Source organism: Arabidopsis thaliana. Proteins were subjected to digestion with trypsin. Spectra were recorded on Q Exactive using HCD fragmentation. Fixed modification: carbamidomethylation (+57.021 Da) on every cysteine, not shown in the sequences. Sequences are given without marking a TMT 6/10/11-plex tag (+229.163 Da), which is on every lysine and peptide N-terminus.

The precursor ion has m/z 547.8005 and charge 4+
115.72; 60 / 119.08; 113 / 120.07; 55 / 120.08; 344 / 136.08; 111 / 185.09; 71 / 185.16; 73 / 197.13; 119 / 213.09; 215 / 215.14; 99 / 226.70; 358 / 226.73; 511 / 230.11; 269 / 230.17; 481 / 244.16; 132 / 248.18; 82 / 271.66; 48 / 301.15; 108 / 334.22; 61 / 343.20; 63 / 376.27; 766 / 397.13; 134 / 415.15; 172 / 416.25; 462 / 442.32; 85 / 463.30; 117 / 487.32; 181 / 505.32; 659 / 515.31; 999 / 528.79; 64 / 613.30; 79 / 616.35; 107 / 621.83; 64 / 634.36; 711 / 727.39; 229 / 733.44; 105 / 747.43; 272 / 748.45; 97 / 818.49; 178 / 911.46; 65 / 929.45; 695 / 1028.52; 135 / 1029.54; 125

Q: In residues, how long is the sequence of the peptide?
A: Length: 15 residues.

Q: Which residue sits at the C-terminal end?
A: Lysine, symbol K.

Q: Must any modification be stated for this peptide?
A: No, nothing to report.

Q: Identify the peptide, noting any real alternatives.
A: WVPDSDVITQALEEK
Reliability: confident, 99%

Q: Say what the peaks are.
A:
185.09 internal PD-CO
197.13 internal VP
213.09 internal PD
215.14 internal IT
230.11 internal TQ
230.17 tag ion
244.16 y2-H2O^2+
301.15 internal TQA
343.20 internal ITQ
376.27 y1
415.15 internal PDSD
416.25 b1
487.32 a2
505.32 y2
515.31 b2
616.35 y3-H2O
634.36 y3
727.39 b4
747.43 y4
818.49 y5
929.45 b6
1028.52 b7
1029.54 b7 13C

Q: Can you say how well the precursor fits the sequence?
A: Expected m/z 547.8030; deviation -4.6 ppm.

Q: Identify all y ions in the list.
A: y1, y2, y3, y4 and y5.